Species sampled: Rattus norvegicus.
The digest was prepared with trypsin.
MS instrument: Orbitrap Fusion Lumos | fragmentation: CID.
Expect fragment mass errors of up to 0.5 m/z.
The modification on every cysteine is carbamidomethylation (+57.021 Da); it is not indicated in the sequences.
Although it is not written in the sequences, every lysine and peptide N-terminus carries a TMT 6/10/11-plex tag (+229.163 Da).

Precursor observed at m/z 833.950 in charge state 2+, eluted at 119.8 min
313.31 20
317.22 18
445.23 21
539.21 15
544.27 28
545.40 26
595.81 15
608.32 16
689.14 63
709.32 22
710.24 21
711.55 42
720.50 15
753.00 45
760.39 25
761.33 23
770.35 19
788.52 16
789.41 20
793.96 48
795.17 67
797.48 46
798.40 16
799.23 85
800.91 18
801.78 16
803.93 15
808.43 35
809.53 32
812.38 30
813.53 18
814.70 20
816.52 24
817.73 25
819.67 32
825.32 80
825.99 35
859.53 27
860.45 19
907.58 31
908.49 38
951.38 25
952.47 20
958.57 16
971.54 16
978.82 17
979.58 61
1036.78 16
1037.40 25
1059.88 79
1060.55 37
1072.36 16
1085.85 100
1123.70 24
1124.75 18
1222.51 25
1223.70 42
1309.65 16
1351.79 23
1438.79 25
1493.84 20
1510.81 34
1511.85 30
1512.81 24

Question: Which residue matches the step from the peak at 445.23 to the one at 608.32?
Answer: That is a gap of 163.09, so it matches tyrosine (Y) (residue mass 163.06).

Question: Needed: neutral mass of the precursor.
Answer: It is 1665.885 Da, since (m/z − 1.00728) × 2 gives that value.

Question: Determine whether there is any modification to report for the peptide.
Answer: No reportable modification.

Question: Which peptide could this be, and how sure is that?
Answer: SQYTVVSEANLAR
Estimated probability: 99%

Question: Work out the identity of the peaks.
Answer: y5 (544.27), y7 (760.39), y8 (859.53), y9 (958.57), y10 (1059.88), y11 (1222.51), b1 (317.22), b2 (445.23), b3 (608.32), b4 (709.32), b5 (808.43), b6 (907.58), b8 (1123.70), parent-18^2 (825.32), y8+i (860.45), b8+i (1124.75)